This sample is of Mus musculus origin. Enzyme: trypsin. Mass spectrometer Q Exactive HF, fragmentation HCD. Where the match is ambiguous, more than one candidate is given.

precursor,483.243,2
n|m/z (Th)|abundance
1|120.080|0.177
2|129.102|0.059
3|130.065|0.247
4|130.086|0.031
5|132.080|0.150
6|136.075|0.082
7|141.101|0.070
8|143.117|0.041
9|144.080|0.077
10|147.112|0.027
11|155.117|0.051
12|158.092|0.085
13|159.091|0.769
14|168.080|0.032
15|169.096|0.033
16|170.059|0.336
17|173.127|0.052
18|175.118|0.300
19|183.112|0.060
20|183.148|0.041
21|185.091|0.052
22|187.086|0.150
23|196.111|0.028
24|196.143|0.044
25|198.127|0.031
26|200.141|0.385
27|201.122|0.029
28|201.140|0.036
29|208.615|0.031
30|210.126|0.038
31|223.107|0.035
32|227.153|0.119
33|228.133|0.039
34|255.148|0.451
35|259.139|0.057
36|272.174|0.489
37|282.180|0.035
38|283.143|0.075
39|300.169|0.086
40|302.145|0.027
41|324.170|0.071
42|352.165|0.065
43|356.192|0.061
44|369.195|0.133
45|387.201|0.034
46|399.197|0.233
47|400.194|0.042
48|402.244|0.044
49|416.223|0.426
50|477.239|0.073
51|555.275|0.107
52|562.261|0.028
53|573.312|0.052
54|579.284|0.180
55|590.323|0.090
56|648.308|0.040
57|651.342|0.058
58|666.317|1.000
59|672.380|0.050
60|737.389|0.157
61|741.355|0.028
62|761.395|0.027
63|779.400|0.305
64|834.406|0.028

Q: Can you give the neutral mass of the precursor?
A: Neutral mass = 2 × (m/z − 1.00728) = 964.471 Da.

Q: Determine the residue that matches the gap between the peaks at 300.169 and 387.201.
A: The spacing of 87.032 matches serine (S), whose residue mass is 87.032.

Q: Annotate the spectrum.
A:
y1 +R 175.118
y4 +PSG 416.223
y4++ 208.615
y5 +Y 579.284
y6 +S 666.317
y7 +L 779.400
b2 +WL 300.169
b3 +S 387.201
y1-NH3 158.092
y3-NH3 302.145
y4-NH3 399.197
y5-NH3 562.261
y6-H2O 648.308
y7-H2O 761.395
a2 272.174
internal LS-CO 173.127
internal LS-H2O 183.112
internal PS 185.091
internal LS 201.122
imm. Y 136.075
imm. W 159.091

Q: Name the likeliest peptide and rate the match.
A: WLSYPSGR
Confidence: confident, 99%

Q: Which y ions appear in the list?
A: y1, y4, y5, y6 and y7.

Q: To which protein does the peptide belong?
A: Probable E3 ubiquitin-protein ligase HERC4 (Herc4, Q6PAV2), residues 410 to 417.

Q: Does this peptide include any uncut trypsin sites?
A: Missed sites: 0.